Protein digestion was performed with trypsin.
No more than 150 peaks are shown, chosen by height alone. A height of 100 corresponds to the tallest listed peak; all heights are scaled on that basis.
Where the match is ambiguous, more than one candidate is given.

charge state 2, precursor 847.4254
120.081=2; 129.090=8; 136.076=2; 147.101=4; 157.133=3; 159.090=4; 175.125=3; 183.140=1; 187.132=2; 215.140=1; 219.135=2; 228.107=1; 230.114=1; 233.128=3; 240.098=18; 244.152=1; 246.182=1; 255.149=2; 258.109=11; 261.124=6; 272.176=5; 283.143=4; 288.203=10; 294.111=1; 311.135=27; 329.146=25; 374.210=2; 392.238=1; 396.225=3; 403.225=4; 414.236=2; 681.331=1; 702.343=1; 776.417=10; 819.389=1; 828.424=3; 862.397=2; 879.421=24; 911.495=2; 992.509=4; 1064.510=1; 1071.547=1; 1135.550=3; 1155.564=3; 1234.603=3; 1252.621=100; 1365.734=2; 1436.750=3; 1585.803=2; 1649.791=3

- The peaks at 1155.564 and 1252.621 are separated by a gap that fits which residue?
  The match is proline (P): gap 97.057, residue mass 97.053.

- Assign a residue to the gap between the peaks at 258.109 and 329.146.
  Delta = 71.037; match: alanine (A) (residue mass 71.037).

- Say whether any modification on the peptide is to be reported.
  No, there is none to report.

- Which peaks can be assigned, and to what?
  288.203 (y2), 403.225 (y3), 681.331 (y5), 879.421 (y7), 992.509 (y8), 1155.564 (y9), 1252.621 (y10), 1436.750 (y12), 258.109 (b2), 329.146 (b3), 702.343 (b6), 862.397 (y7-NH3), 1234.603 (y10-H2O), 240.098 (b2-H2O), 311.135 (b3-H2O), 230.114 (a2), 233.128 (internal PY-CO), 261.124 (internal PY), 374.210 (internal IPY), 136.076 (imm(Y))

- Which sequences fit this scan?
    EQAIPYIPTYDDLR | confident

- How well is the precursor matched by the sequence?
  Expected m/z 847.4252; deviation +0.2 ppm.

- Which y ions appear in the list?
  y2, y3, y5, y7, y8, y9, y10 and y12.